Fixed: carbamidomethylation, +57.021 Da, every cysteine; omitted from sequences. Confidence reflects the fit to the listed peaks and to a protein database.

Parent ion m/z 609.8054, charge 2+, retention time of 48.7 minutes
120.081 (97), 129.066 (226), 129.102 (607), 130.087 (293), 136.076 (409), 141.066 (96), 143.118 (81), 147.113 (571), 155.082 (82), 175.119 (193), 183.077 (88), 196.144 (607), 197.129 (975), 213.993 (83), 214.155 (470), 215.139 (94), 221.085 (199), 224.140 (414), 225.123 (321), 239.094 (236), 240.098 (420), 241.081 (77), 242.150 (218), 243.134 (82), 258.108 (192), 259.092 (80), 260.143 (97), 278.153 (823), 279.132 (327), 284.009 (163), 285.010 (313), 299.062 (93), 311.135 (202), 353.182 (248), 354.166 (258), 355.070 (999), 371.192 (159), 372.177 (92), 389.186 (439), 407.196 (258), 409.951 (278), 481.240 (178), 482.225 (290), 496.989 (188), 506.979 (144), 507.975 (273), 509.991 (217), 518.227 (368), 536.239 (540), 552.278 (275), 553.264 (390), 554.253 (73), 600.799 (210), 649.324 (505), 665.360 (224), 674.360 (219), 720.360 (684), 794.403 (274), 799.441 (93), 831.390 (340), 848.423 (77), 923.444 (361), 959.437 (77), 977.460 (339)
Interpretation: QLEQALEEMK
Estimated probability: 0.99
Not ruled out: nothing close
Modifications: none; Formula: C51H87N13O19S; Theoretical neutral mass: 1217.5962 Da; Mass error: +0.0 ppm; Backbone bonds with an ion: 8 of 9; Protein match: COMM domain-containing protein 2 (COMMD2, Q86X83); Location: 178-187; Species: Homo sapiens; Neutral mass: 1217.596 Da; Residues whose order the peaks leave open: Q1-L2
Ion assignments:
147.113 y1
278.153 y2
407.196 y3
536.239 y4
649.324 y5
720.360 y6
848.423 y7
977.460 y8
242.150 b2
371.192 b3
129.102 y1-H2O
130.087 y1-NH3
260.143 y2-H2O
389.186 y3-H2O
518.227 y4-H2O
831.390 y7-NH3
224.140 b2-H2O
225.123 b2-NH3
353.182 b3-H2O
354.166 b3-NH3
481.240 b4-H2O
482.225 b4-NH3
552.278 b5-H2O
553.264 b5-NH3
665.360 b6-H2O
794.403 b7-H2O
923.444 b8-H2O
214.155 a2
600.799 precursor-H2O 2+
215.139 internal LE-CO
240.098 internal EQ-H2O
241.081 internal EE-H2O
243.134 internal LE
258.108 internal EQ
259.092 internal EE
372.177 internal LEE

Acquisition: The sample is from Homo sapiens. Method used for fragmentation: HCD.